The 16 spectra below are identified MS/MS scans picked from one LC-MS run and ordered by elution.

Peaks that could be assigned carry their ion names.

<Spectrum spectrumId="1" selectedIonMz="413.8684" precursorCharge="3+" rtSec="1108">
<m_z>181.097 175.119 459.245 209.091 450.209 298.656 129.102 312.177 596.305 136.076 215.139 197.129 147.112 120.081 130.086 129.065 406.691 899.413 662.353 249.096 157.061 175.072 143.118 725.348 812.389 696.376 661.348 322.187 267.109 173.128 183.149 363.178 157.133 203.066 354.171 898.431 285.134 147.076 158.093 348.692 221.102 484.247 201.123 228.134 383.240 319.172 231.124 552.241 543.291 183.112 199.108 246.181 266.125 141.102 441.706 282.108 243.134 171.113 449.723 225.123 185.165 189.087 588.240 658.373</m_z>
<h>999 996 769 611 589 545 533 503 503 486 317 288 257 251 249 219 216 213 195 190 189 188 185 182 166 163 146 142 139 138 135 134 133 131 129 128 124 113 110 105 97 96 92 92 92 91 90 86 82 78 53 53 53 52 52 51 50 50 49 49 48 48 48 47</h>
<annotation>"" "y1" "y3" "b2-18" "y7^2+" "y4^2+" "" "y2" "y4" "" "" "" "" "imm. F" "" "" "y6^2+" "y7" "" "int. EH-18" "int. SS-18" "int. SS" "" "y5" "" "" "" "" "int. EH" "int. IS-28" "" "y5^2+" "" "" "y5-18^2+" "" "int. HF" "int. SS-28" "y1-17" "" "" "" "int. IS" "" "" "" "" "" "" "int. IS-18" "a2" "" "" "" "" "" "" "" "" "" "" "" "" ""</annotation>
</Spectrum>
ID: EPISSEHFHR via the M+1 peak
Assignment confidence: 0.99
Mods: none
Elemental formula: C54H79N17O17
Theoretical neutral mass: 1237.5840 Da
Source protein: Fibronectin type 3 and ankyrin repeat domains 1 protein (Fank1, Q9DAM9)
Residues the ladder does not order: E1-I3

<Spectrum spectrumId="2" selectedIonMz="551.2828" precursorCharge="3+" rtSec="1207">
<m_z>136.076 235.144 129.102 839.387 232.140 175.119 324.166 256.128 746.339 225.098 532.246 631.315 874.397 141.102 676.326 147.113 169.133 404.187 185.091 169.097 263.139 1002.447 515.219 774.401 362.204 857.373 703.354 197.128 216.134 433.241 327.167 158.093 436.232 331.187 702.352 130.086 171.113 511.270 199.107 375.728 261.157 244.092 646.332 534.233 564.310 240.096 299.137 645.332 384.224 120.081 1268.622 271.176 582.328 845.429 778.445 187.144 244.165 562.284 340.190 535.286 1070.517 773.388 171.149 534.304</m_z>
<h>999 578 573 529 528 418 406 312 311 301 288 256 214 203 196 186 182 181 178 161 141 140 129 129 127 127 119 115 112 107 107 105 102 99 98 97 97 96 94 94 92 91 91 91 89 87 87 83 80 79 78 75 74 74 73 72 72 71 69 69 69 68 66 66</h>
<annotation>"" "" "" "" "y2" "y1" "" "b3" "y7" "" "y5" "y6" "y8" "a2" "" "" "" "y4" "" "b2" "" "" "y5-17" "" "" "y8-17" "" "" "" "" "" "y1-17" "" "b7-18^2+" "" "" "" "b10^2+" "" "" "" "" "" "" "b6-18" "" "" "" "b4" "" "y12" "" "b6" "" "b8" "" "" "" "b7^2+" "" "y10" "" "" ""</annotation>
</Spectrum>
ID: PASKPTPVQDVQGDGR
Assignment confidence: 0.99
Mods: none
Elemental formula: C69H114N22O25
Theoretical neutral mass: 1650.8325 Da
Source protein: Platelet-activating factor acetylhydrolase IB subunit alpha1 (Pafah1b3, Q61205)
Termini: one end was not made by the enzyme
Residues the ladder does not order: P1-A2, P5-T6, G13-D14

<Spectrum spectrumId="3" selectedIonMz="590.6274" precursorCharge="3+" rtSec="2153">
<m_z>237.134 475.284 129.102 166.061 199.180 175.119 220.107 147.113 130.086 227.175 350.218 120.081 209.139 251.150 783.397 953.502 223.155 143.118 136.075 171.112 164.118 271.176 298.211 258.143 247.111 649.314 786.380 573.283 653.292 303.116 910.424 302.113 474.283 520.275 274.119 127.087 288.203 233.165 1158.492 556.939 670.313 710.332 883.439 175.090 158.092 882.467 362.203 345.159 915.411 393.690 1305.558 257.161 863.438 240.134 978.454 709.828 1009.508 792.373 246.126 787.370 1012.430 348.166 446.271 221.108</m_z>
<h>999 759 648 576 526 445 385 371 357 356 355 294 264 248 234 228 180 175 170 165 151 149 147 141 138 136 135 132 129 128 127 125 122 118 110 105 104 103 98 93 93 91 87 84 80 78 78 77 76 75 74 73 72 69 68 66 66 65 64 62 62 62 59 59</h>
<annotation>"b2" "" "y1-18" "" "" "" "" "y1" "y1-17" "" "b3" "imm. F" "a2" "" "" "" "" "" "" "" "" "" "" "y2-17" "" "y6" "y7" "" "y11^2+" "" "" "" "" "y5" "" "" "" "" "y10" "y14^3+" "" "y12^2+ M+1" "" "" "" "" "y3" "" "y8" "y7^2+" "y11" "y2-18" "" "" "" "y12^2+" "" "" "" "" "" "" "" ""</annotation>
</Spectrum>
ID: VHLLFDQEHESASQK via the M+2 peak
Assignment confidence: 0.99
Mods: none
Elemental formula: C77H118N22O26
Theoretical neutral mass: 1766.8588 Da
Source protein: Rho GTPase-activating protein 29 (Arhgap29, Q8CGF1)
Residues the ladder does not order: D6-Q7, S11-A12, S13-Q14

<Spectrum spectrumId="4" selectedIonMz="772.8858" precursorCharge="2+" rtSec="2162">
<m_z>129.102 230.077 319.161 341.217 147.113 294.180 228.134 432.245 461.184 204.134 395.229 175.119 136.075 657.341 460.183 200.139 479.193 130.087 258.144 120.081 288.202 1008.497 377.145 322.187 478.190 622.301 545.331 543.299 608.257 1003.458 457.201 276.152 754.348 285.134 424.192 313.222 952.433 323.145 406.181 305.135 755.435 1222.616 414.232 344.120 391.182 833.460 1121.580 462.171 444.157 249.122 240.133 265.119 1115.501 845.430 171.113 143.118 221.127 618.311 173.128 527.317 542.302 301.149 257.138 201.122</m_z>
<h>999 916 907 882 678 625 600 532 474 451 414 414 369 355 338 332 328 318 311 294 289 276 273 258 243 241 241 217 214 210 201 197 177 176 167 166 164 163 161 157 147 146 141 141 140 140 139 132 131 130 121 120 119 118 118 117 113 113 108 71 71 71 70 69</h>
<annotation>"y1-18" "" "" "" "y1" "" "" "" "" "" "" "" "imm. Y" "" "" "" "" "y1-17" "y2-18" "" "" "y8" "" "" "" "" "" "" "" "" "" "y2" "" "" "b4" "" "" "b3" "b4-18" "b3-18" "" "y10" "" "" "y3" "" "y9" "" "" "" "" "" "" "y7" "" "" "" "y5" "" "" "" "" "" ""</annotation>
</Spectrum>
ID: ANHTIYINNLN[+0.9840]EK
Assignment confidence: 0.95
Mods: deamidation on N11
Elemental formula: C67H105N19O23
Theoretical neutral mass: 1543.7631 Da
Source protein: U1 small nuclear ribonucleoprotein A (Snrpa, Q62189)
Residues the ladder does not order: A1-H3, I7-N8, N9-L10

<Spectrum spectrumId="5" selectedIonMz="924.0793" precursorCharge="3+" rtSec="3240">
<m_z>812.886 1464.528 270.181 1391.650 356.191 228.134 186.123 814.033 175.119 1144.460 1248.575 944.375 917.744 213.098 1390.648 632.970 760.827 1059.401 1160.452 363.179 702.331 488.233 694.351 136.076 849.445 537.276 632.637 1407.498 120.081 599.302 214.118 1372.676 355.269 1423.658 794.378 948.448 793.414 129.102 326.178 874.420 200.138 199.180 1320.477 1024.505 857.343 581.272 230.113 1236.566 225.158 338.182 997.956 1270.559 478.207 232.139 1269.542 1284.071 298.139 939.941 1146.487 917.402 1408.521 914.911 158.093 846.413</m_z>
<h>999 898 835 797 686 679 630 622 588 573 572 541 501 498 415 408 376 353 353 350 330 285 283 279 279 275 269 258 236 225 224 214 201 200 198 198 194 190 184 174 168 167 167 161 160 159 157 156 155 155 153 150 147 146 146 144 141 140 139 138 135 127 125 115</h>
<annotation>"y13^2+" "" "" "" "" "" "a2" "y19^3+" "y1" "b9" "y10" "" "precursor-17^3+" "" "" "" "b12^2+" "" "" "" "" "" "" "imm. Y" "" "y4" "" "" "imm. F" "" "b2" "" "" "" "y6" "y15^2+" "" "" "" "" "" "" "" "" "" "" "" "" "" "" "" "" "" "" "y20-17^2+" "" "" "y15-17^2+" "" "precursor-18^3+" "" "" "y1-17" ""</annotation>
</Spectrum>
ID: NVDNEWDRDYGRPLDEQESQFR via the M+2 peak
Assignment confidence: 0.90
Mods: none
Elemental formula: C117H170N36O43
Theoretical neutral mass: 2767.2222 Da
Source protein: YLP motif-containing protein 1 (Ylpm1, D3YWX2)
Residues the ladder does not order: N1-V2, N4-D7, R8-D9, Y10-R12, P13-E16, Q17-E18, S19-F21

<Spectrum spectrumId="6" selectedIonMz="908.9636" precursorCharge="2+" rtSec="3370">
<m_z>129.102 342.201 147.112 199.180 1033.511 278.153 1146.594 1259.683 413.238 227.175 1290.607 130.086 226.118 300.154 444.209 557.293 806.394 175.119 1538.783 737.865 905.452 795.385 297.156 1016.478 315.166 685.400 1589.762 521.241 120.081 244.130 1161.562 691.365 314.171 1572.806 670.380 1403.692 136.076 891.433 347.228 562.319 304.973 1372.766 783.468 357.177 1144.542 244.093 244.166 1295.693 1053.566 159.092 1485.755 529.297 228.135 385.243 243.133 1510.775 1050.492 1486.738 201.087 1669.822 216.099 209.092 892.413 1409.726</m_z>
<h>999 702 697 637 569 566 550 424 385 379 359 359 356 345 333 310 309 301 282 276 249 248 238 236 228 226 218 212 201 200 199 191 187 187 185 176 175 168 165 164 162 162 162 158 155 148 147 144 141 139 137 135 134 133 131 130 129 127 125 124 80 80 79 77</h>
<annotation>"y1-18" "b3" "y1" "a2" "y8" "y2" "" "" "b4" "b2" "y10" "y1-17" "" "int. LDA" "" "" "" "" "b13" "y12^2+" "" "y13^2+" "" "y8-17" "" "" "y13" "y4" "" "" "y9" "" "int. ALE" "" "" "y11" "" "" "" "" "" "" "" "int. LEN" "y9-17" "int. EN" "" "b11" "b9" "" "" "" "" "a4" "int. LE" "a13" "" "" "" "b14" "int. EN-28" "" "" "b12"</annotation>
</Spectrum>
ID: LLDALEQNRLENEMK via the M+1 peak
Assignment confidence: 0.99
Mods: none
Elemental formula: C76H130N22O27S
Theoretical neutral mass: 1814.9196 Da
Source protein: Predicted gene 1140 (Gm14692, A2BH01)
Residues the ladder does not order: N8-R9, L10-E11

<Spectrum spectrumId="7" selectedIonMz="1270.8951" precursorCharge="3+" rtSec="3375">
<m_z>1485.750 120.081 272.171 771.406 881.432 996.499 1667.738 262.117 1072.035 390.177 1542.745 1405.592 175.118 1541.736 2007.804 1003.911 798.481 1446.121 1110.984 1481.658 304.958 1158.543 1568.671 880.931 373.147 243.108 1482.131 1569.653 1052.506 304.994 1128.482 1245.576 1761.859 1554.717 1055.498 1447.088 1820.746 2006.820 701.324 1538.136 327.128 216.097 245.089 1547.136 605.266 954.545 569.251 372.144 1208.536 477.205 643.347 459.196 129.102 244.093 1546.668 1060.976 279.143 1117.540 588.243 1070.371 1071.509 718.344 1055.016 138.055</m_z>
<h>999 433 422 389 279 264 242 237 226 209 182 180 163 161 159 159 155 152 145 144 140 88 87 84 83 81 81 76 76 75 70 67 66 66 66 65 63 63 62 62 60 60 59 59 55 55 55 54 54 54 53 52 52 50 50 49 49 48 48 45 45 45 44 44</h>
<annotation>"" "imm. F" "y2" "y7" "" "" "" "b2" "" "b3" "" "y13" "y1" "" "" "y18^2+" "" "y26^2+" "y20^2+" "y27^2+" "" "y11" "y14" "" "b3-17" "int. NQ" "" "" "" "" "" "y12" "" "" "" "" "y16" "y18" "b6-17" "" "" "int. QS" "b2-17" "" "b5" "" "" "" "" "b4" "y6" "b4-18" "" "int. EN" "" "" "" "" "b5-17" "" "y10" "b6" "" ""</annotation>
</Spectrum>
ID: FNQSQLEAGENEQITIADDHYC[+57.0215]SSGQDQGSQVPR via the M+2 peak
Assignment confidence: 0.98
Mods: carbamidomethylation on C22
Elemental formula: C156H238N48O62S
Theoretical neutral mass: 3807.6667 Da
Source protein: TBC1 domain family member 5 (Tbc1d5, Q80XQ2)
Residues the ladder does not order: F1-N2, G9-I14, T15-I16, A17-D18, D19-H20, G25-D27, G29-V32

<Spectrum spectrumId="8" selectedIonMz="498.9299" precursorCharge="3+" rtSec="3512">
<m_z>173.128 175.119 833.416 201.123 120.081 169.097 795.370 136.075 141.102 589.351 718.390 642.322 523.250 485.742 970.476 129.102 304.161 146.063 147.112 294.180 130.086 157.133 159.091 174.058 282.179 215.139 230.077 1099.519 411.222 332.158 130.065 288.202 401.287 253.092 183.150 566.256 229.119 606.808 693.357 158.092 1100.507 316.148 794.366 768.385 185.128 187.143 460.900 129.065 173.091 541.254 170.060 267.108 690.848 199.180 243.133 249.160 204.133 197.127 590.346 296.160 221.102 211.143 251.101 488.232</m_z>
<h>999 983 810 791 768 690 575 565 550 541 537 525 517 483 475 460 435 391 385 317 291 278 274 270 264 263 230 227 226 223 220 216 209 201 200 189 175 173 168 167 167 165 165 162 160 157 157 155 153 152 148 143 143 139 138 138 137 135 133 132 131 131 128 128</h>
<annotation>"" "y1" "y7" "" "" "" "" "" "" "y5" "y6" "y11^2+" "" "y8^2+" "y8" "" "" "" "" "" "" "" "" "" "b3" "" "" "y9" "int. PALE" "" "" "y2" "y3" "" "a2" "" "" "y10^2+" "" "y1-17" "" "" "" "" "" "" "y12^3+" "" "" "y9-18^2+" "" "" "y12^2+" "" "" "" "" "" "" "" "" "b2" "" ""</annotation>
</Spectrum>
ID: LPALEHDEGMLLR via the M+1 peak
Assignment confidence: 0.99
Mods: none
Elemental formula: C65H108N18O20S
Theoretical neutral mass: 1492.7708 Da
Source protein: Dedicator of cytokinesis protein 3 (Dock3, Q8CIQ7)
Residues the ladder does not order: G9-M10

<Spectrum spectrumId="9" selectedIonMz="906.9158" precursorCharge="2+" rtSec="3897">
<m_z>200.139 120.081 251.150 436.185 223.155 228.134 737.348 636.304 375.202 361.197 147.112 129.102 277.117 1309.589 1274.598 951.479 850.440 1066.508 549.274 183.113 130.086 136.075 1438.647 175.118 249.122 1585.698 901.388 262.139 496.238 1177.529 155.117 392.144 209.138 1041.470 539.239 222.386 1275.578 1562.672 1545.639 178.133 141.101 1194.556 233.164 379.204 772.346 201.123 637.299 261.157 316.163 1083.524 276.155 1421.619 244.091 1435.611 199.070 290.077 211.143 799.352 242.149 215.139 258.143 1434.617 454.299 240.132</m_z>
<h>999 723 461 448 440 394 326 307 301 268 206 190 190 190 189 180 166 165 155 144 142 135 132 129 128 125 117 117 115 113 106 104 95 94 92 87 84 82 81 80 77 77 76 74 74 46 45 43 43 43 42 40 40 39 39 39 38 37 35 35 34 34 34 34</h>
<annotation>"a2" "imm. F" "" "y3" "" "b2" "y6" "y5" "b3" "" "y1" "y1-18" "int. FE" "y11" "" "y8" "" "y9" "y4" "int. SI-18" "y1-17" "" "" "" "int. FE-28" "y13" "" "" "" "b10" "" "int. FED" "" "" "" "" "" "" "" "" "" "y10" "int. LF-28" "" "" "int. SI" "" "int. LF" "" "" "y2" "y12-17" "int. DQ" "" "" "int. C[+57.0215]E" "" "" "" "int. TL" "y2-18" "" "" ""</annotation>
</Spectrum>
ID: NLFEDQN[+0.9840]TLTSIC[+57.0215]EK
Assignment confidence: 0.99
Mods: deamidation on N7 and carbamidomethylation on C13
Elemental formula: C76H121N19O30S
Theoretical neutral mass: 1811.8247 Da
Source protein: Exportin-2 (Cse1l, Q9ERK4)
Residues the ladder does not order: N1-L2, T8-L9

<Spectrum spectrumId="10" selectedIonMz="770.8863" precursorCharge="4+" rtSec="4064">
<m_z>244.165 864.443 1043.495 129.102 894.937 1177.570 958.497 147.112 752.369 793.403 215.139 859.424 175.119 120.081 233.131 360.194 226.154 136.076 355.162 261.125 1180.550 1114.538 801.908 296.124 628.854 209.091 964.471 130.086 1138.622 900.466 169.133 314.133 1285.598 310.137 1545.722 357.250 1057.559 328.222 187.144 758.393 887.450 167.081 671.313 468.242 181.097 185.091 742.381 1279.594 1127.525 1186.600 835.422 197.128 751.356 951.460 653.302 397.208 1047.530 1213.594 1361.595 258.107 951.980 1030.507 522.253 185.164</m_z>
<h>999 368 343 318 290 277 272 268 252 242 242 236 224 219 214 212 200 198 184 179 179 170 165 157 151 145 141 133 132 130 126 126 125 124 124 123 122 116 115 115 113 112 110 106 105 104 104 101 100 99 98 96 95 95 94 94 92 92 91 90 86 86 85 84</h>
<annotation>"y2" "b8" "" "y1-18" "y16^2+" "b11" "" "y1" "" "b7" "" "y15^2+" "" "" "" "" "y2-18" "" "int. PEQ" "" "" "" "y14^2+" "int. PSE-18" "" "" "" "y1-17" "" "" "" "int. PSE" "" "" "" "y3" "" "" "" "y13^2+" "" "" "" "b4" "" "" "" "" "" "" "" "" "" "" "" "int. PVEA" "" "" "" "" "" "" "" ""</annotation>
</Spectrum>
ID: LPEQPVEAPSEIADSSMTRPQESLELPK via the M+2 peak
Assignment confidence: 0.90
Mods: none
Elemental formula: C132H216N34O48S
Theoretical neutral mass: 3077.5227 Da
Source protein: Protein SON (Son, Q9QX47)
Residues the ladder does not order: L1-Q4, P5-E7, P9-E11, S16-E25

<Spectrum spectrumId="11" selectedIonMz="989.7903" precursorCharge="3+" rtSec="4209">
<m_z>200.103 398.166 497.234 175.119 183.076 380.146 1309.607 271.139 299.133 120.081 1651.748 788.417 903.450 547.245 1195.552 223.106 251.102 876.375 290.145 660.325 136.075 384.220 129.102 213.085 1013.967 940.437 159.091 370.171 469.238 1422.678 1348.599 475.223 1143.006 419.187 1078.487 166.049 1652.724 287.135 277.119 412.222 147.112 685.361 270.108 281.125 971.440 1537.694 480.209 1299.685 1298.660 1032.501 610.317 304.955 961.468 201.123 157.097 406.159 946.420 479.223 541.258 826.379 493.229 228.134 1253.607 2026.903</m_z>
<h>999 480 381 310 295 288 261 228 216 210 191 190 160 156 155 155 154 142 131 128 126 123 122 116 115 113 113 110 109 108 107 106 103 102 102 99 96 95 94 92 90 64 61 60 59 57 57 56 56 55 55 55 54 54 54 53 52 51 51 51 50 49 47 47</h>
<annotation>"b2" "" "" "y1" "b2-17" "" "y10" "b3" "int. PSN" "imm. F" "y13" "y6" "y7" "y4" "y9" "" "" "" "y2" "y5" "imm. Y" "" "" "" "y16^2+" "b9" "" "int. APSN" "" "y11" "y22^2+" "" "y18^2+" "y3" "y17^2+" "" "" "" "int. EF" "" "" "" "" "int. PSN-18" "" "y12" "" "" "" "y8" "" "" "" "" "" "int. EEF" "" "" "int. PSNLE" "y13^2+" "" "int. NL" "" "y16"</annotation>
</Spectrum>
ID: AQAPSNLEEFEVNDLNYEDKLQEDR via the M+1 peak
Assignment confidence: 0.99
Mods: none
Elemental formula: C126H192N34O49
Theoretical neutral mass: 2965.3577 Da
Source protein: Separin (Espl1, P60330)
Residues the ladder does not order: A1-Q2, P4-L7, F10-V12

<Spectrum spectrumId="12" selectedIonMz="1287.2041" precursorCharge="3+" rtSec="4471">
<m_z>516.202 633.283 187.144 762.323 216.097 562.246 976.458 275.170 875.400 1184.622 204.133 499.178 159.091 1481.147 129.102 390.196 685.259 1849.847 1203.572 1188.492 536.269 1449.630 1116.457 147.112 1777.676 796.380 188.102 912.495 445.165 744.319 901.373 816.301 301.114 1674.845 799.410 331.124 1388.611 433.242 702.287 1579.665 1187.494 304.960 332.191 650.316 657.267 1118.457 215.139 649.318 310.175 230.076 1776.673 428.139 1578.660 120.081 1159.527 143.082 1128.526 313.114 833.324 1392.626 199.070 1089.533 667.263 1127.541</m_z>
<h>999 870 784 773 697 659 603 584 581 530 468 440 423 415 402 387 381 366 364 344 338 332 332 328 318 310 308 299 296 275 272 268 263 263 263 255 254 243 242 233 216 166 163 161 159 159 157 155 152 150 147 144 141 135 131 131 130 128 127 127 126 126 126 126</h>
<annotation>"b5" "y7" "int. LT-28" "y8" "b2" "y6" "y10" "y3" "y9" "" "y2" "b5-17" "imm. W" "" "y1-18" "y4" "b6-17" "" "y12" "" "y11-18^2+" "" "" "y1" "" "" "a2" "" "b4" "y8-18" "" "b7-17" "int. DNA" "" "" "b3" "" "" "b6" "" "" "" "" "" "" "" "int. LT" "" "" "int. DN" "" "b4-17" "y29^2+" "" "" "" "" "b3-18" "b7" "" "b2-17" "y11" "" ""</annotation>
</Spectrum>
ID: NTDNAWMETEAVNYHDETGETMDNLTLEAGDDAGK via the M+2 peak
Assignment confidence: 0.99
Mods: none
Elemental formula: C158H237N43O66S2
Theoretical neutral mass: 3856.5952 Da
Source protein: ADP-ribose pyrophosphatase, mitochondrial (Nudt9, Q8BVU5)
Residues the ladder does not order: N1-T2, E8-D23, G30-D31

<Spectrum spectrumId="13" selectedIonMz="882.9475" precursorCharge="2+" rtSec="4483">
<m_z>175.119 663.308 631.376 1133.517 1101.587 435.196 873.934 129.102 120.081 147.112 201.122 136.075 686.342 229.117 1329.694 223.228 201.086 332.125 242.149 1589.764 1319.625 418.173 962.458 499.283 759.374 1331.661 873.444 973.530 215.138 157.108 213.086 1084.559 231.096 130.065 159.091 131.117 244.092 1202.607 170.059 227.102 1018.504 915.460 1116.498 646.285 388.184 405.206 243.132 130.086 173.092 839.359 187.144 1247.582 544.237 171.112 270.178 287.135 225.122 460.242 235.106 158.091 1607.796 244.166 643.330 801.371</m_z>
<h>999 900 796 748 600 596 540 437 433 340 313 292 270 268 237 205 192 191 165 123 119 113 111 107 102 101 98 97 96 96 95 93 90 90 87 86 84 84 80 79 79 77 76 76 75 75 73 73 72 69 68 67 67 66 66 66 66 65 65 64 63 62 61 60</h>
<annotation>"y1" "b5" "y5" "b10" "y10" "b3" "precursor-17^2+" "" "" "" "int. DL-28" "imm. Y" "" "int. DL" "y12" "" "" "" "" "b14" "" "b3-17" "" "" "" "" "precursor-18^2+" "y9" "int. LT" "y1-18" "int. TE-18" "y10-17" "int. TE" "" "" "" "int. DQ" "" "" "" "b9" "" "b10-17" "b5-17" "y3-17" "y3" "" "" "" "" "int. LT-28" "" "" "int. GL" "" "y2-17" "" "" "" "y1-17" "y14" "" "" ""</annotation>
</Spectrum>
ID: RYDLDQGLGDLLTER via the M+1 peak
Assignment confidence: 0.99
Mods: none
Elemental formula: C75H122N22O27
Theoretical neutral mass: 1762.8850 Da
Source protein: E3 ubiquitin-protein ligase BRE1A (Rnf20, Q5DTM8)
Residues the ladder does not order: Y2-D3, L4-D5, G7-G9, T13-E14

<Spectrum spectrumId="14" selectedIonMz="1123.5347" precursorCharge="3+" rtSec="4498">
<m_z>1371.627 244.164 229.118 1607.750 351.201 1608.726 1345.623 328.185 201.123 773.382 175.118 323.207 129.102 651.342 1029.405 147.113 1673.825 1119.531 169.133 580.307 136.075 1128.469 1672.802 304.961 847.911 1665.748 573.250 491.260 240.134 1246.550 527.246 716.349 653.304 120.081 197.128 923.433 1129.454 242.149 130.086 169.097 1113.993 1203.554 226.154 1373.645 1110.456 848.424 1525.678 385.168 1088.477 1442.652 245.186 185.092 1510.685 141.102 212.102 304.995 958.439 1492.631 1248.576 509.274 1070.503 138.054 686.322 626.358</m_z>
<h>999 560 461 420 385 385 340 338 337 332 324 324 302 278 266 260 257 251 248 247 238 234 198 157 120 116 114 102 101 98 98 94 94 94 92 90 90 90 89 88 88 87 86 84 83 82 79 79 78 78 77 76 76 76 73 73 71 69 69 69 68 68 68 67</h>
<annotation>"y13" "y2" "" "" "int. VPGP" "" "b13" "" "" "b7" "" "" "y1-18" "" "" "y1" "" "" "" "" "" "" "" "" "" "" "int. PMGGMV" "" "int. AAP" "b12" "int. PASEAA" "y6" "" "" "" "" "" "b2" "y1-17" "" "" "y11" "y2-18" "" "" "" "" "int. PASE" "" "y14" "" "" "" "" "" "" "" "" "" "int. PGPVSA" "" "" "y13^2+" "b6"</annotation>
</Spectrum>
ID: IQDVGLM[+15.9949]PMGGMVPGPVSAAAPASEAAEEEDVPK via the M+2 peak
Assignment confidence: 0.85
Not ruled out: something else - 0.15
Mods: oxidation on M7
Elemental formula: C143H232N36O51S3
Theoretical neutral mass: 3365.5829 Da
Source protein: Large ribosomal subunit protein bL12m (Mrpl12, Q9DB15)
Residues the ladder does not order: I1-Q2, D3-L6, P8-M12, P14-A20, P22-A23, S24-E28, E29-V32

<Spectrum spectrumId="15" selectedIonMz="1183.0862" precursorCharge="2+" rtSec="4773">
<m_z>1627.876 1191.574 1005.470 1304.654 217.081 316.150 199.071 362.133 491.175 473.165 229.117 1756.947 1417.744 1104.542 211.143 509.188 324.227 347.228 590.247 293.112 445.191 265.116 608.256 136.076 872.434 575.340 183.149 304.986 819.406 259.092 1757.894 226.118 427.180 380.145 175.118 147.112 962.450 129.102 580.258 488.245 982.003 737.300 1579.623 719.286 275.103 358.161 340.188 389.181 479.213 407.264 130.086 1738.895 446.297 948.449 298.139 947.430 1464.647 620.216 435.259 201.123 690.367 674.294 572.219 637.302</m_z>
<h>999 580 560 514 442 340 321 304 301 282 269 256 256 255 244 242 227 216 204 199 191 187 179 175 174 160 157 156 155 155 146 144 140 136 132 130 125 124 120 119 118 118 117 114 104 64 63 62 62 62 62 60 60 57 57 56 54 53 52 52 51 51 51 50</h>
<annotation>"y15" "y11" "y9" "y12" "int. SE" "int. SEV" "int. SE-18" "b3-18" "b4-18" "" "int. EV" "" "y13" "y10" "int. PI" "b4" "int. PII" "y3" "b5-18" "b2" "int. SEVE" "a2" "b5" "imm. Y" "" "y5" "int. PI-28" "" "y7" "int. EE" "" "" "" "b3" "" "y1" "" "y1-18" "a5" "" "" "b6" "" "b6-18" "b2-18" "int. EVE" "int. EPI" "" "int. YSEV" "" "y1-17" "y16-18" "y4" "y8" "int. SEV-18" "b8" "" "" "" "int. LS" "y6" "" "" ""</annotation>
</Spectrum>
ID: EYSEVEPIILSVGEEDEVSIK via the M+1 peak
Assignment confidence: 0.99
Mods: none
Elemental formula: C104H166N22O40
Theoretical neutral mass: 2363.1632 Da
Source protein: GDP-L-fucose synthase (Gfus, P23591)
Residues the ladder does not order: E1-Y2, P7-I8, S19-I20

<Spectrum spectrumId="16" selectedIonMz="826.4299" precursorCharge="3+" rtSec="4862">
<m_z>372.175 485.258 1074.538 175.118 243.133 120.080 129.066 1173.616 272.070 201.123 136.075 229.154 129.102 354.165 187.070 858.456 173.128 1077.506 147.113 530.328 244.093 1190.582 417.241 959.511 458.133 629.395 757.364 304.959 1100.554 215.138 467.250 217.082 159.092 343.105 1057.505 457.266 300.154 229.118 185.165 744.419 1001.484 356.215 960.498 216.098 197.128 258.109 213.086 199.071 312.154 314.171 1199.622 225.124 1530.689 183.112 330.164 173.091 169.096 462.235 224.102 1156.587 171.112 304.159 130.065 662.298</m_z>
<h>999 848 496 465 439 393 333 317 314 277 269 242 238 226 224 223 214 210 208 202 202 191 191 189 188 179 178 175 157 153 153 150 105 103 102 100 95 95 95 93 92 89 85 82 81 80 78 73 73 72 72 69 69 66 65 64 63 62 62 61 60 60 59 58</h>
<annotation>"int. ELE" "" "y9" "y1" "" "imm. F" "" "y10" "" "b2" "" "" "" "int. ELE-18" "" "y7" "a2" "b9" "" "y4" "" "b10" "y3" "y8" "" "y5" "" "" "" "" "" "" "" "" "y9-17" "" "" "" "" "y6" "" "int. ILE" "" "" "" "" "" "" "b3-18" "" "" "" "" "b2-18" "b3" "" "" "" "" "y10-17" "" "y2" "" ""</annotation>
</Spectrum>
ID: VTELEDKFDLLVDTNDVILER via the M+1 peak
Assignment confidence: 0.99
Mods: none
Elemental formula: C109H178N26O39
Theoretical neutral mass: 2475.2744 Da
Source protein: Exosome complex component 10 (Exosc10, P56960)
Residues the ladder does not order: V1-T2, L4-D9

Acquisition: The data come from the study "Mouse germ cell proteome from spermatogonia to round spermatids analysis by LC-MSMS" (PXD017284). The sample was sourced from Mus musculus. The sample: material: male germ cells; time: round spermatids; fraction: fraction 1. Proteins were cut into peptides with trypsin. Instrument = Q Exactive HF; fragmentation = HCD.